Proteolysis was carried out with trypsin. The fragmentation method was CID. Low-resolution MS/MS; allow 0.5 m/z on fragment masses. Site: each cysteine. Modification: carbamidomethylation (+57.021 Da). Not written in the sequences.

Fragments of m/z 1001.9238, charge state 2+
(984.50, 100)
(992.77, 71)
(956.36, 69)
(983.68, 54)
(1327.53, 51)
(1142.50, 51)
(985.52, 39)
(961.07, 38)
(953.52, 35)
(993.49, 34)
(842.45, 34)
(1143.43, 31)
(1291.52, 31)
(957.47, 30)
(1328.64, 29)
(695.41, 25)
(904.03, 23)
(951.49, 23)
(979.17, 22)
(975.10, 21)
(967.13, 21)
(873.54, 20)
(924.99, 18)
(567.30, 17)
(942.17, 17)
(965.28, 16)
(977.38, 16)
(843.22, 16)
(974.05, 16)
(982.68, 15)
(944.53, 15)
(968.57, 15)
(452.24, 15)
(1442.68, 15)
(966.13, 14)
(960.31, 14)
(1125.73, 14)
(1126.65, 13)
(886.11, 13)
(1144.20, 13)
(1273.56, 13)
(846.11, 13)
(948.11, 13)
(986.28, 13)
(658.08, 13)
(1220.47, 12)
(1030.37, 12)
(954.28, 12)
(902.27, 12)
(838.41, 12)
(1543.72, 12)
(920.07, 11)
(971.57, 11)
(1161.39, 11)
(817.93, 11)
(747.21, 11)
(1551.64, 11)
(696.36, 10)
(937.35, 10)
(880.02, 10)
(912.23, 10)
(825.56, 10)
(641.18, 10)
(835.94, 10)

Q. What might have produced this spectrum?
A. QESDTDGQWNFQDGTFK (99%)

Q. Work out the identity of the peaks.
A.
452.24: y4
567.30: y5
695.41: y6
842.45: y7
956.36: y8
1142.50: y9
1327.53: y11
1442.68: y12
1543.72: y13
873.54: y15 2+
1161.39: b10
1551.64: b13
658.08: b6-H2O
1030.37: b9-NH3
1291.52: b11-NH3
992.77: prec-H2O 2+
696.36: y6 iso1
957.47: y8 iso1
1143.43: y9 iso1
1328.64: y11 iso1

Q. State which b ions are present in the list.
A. b10 and b13.